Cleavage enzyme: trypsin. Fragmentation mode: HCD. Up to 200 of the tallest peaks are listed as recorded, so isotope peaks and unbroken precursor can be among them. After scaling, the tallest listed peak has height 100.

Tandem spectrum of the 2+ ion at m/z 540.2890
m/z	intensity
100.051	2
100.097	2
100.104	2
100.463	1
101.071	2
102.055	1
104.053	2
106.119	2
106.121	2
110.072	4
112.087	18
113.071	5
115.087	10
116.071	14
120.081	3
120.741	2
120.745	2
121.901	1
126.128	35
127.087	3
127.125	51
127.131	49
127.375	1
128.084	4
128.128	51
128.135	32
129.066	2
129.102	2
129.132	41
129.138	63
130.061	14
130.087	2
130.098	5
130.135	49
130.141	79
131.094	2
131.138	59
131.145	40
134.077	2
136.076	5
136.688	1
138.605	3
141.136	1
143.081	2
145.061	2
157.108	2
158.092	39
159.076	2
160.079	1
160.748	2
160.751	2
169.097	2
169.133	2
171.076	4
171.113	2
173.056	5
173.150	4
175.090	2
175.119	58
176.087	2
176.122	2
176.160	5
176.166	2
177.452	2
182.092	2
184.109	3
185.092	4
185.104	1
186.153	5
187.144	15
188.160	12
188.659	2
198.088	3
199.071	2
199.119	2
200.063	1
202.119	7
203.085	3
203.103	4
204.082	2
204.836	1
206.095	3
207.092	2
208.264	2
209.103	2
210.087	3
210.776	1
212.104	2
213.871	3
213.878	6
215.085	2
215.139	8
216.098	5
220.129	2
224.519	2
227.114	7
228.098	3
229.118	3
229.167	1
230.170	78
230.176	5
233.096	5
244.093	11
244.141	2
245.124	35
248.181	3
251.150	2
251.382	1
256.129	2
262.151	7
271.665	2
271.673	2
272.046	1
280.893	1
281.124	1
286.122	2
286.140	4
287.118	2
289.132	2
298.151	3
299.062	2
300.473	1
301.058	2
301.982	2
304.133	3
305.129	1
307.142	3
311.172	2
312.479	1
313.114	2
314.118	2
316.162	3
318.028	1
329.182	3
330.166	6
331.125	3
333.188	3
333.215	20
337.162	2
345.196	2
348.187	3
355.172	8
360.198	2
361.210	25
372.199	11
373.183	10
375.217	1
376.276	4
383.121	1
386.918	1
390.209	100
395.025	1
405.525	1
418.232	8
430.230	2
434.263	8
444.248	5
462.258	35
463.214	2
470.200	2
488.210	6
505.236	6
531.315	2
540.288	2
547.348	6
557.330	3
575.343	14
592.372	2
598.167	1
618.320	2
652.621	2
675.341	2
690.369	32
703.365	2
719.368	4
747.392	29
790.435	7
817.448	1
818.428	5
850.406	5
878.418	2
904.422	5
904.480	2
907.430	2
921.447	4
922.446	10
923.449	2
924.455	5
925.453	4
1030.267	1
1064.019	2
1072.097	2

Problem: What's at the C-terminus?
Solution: Arginine [R].

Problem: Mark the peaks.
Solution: 390.209 [y(4)], 130.141 [reporter ion], 230.170 [intact tag], 129.138 [reporter ion], 131.138 [reporter ion], 175.119 [y(1)], 127.125 [reporter ion], 128.128 [reporter ion], 127.131 [reporter ion], 130.135 [reporter ion], 129.132 [reporter ion], 131.145 [reporter ion], 158.092 [y(1)-NH3], 126.128 [reporter ion], 245.124 [y(2)-NH3], 462.258 [b(2)], 128.135 [reporter ion], 690.369 [b(4)], 747.392 [b(5)], 361.210 [b(1)], 333.215 [a(1)], 112.087 [imm. R-NH3], 187.144 [internal TI-CO], 575.343 [b(3)], 372.199 [y(4)-H2O], 244.093 [internal DGA], 373.183 [y(4)-NH3], 434.263 [a(2)], 215.139 [internal TI], 790.435 [a(6)], 262.151 [y(2)], 330.166 [internal TID], 505.236 [y(5)], 547.348 [a(3)], 488.210 [y(5)-NH3], 216.098 [internal GAS], 173.056 [internal DG], 818.428 [b(6)], 444.248 [b(2)-H2O], 719.368 [y(7)], 286.140 [internal IDG], 331.125 [internal DGAS], 229.118 [internal ID], 557.330 [b(3)-H2O], 333.188 [y(3)], 316.162 [y(3)-NH3], 198.088 [internal GAS-H2O], 618.320 [y(6)], 101.071 [internal GA-CO], 540.288 [precursor++], 157.108 [y(1)-H2O], 159.076 [internal AS], 145.061 [internal DG-CO], 244.141 [y(2)-H2O], 129.066 [internal GA], 104.053 [imm. M], 176.122 [y(1) 13C]

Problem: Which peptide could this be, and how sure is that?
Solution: (tmt)-MTIDGASR
Estimated confidence: 99%

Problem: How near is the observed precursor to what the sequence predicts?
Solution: We calculate m/z 540.2895, so the error is -0.9 ppm.

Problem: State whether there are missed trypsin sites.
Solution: None were missed.